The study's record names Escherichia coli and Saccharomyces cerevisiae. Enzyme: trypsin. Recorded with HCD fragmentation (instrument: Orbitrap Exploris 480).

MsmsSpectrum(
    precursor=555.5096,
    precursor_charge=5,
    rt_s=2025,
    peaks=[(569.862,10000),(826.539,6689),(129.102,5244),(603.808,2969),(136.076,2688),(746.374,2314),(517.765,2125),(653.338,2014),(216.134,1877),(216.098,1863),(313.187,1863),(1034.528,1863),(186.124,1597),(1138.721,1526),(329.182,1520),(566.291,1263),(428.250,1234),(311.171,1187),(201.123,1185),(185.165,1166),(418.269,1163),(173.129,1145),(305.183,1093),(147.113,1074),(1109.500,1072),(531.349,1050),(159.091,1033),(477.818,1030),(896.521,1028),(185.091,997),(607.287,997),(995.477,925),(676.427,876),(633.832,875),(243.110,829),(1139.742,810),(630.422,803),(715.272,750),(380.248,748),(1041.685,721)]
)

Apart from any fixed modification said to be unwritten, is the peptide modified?
None.

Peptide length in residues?
Residues: 26.

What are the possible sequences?
ISQVPTHDVGPYQNVPSKPVVILSAK, probability 0.99

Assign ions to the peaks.
- y1-H2O, 129.10
- imm(Y), 136.08
- y1, 147.11
- a2, 173.13
- PS internal, 185.09
- b2, 201.12
- SQ internal, 216.10
- SK internal, 216.13
- QN internal, 243.11
- y3, 305.18
- b3-H2O, 311.17
- PSK internal, 313.19
- b3, 329.18
- y11+++, 380.25
- y4, 418.27
- b4, 428.25
- y9++, 477.82
- b10++, 517.77
- y5, 531.35
- b11++, 566.29
- y11++, 569.86
- PTHDVG internal, 607.29
- y6, 630.42
- y13++, 676.43
- b7-NH3, 746.37
- y8, 826.54
- b10, 1034.53
- y10, 1041.69
- y11, 1138.72

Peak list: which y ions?
y1, y3, y4, y5, y6, y8, y9, y10, y11 and y13.